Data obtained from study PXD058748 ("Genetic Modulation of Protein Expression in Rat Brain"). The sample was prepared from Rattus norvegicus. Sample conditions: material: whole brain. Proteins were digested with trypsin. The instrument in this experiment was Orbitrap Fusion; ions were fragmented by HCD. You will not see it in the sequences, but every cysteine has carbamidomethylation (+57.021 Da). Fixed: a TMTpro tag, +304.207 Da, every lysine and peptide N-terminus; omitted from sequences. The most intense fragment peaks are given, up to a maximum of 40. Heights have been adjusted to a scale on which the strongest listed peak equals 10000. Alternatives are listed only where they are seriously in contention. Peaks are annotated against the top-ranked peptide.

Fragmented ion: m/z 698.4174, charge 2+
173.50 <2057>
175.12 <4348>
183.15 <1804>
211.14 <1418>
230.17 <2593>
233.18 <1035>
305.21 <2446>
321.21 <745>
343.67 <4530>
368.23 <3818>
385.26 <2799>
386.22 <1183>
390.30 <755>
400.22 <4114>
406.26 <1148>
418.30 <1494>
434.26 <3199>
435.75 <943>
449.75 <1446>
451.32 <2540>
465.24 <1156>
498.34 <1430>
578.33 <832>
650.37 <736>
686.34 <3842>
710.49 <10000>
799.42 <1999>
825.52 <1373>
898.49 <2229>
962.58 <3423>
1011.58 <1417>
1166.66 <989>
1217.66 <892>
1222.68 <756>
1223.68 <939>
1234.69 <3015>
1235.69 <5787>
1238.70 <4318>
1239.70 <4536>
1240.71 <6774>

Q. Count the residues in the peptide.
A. Length: 9 residues.

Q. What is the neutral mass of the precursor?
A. That works out to 1394.820 Da: (m/z − 1.00728) × 2.

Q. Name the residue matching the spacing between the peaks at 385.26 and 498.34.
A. Gap 113.08: leucine or isoleucine (L/I), residue mass 113.08.

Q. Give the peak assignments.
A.
175.12  y1 +R
385.26  y3 +PI
498.34  y4 +L
710.49  y6 +LV
825.52  y7 +D
962.58  y8 +H
434.26  b1 +E
686.34  b3 +HD
799.42  b4 +L
400.22  b4(2+)
898.49  b5 +V
449.75  b5(2+)
1011.58  b6 +L
368.23  y3-NH3
406.26  a1
183.15  LP-CO internal
211.14  LP internal
465.24  HDLV internal
305.21  cleaved tag

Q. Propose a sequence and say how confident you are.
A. EHDLVLPIR (confidence 0.99)

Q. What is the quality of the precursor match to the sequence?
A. The theoretical value, m/z 698.4176, yields a relative error of -0.3 ppm.

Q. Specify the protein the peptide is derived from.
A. Fatty acid synthase (Fasn, P12785), residues 2164 to 2172.

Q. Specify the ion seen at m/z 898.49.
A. The peak at m/z 898.49 is b5: the first 5 residues (EHDLV), charge 1+.